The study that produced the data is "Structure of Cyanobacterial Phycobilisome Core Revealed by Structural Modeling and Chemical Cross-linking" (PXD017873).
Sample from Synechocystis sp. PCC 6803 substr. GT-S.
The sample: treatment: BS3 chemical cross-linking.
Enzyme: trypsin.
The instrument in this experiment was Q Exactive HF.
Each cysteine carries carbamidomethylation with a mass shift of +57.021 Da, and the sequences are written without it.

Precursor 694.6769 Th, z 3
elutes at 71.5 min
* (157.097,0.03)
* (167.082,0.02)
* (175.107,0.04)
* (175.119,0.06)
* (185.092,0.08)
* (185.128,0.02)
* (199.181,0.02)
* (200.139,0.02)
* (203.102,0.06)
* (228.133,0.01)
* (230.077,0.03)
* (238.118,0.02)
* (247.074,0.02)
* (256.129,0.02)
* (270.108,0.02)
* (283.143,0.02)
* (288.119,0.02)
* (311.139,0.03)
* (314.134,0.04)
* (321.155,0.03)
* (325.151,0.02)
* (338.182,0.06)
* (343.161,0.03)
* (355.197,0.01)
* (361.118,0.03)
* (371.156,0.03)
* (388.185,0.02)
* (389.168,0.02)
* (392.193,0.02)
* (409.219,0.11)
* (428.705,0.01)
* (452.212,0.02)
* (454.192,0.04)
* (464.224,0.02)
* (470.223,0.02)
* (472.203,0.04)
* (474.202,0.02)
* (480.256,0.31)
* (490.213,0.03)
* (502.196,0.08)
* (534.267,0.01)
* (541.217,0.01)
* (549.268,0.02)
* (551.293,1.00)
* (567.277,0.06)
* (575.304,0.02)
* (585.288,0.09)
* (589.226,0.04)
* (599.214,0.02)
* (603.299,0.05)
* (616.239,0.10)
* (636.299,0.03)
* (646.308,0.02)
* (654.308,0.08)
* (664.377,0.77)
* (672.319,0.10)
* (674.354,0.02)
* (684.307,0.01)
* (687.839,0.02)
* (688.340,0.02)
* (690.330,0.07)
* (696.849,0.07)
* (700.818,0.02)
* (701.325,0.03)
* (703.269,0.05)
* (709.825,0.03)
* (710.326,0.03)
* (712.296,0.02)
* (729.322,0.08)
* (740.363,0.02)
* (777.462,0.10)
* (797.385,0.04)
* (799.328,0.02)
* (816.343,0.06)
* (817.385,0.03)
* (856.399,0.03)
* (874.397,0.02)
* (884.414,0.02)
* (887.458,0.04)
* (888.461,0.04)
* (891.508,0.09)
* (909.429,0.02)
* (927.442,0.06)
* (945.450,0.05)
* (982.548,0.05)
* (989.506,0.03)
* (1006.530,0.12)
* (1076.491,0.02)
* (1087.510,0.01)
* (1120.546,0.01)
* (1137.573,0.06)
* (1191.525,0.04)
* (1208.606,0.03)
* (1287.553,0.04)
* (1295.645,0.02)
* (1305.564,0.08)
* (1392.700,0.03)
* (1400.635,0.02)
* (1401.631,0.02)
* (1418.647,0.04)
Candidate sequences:
* TTEGTLSPSAMDNLIAAAYR (0.99)
PTMs: none
Calculated monoisotopic mass: 2081.0099 Da
Precursor error: -0.5 ppm
Matched intensity: 79%
From protein: Photosystem I-associated linker protein CpcL (cpcL, P74625)
Location: 32-51
Neutral mass: 2081.009 Da
Peptide ends: one end was not made by the enzyme
Order not shown by the fragments: E3-G4
Fragment ions: 551.293 (y5), 664.377 (y6), 480.256 (y4), 1006.530 (y9), 409.219 (y3), 616.239 (internal PSAMDN), 672.319 (b7-18), 777.462 (y7), 585.288 (b6-18), 891.508 (y8), 502.196 (internal PSAMD), 185.092 (b2-18), 1305.564 (b13), 690.330 (b7), 696.849 (y13(2+)), 203.102 (b2), 338.182 (y2), 1137.573 (y10), 175.119 (y1), 927.442 (b10-18), 945.450 (b10), 603.299 (b6), 314.134 (b3-18), 472.203 (b5-18), 1287.553 (b13-18), 175.107 (a2), 1418.647 (b14), 1191.525 (b12), 989.506 (y9-17), 230.077 (internal DN), 361.118 (internal MDN), 343.161 (internal DNL), 1392.700 (y13), 490.213 (b5), 321.155 (y2-17), 856.399 (b9-18), 371.156 (b4-18), 1208.606 (y11), 1295.645 (y12), 1401.631 (b14-17), 688.340 (y13-17(2+)), 185.128 (internal IA), 288.119 (internal TEG), 474.202 (internal MDNL), 392.193 (y3-17), 256.129 (internal PSA), 200.139 (internal NL-28), 238.118 (internal PSA-18), 270.108 (internal TEG-18), 740.363 (y14(2+)), 389.168 (b4), 687.839 (y13-18(2+)), 1400.635 (b14-18), 247.074 (internal MD), 575.304 (a6), 1076.491 (b11), 534.267 (y5-17), 228.133 (internal NL), 1120.546 (y10-17)